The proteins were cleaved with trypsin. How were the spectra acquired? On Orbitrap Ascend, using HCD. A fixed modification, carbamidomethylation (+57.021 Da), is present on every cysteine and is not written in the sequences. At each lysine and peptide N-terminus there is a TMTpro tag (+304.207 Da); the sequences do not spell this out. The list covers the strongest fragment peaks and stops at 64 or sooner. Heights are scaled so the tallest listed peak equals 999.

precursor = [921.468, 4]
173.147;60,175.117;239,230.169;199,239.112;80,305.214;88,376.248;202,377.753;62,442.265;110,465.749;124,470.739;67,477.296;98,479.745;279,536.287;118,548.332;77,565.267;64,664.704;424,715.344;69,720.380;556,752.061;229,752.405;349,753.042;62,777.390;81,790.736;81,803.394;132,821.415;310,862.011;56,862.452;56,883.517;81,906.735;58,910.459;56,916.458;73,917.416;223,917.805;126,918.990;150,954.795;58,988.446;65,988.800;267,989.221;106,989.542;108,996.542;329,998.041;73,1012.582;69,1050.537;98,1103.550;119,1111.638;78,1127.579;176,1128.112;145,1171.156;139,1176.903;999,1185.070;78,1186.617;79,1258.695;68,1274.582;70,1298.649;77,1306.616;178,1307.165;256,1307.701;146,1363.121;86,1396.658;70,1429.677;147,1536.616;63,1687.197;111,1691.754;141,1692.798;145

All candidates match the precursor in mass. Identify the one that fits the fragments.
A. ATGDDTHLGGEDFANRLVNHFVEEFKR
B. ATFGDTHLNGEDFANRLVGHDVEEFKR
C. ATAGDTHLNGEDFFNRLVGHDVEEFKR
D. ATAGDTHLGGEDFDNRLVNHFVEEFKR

Answer D: ATAGDTHLGGEDFDNRLVNHFVEEFKR.

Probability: 99%
Peak annotations:
  175.117 y1
  305.214 whole tag
  376.248 b1
  377.753 y3(2+)
  442.265 y4(2+)
  470.739 b7-H2O(2+)
  477.296 b2
  479.745 b7(2+)
  536.287 b8(2+)
  548.332 b3
  664.704 y13(3+)
  715.344 b12(2+)
  720.380 b5
  752.061 y15(3+)
  821.415 b6
  883.517 y4
  996.542 y13(2+)
  1012.582 y5
  1111.638 y6
  1127.579 y15(2+)
  1258.695 y7
  1429.677 b12
  1691.754 b14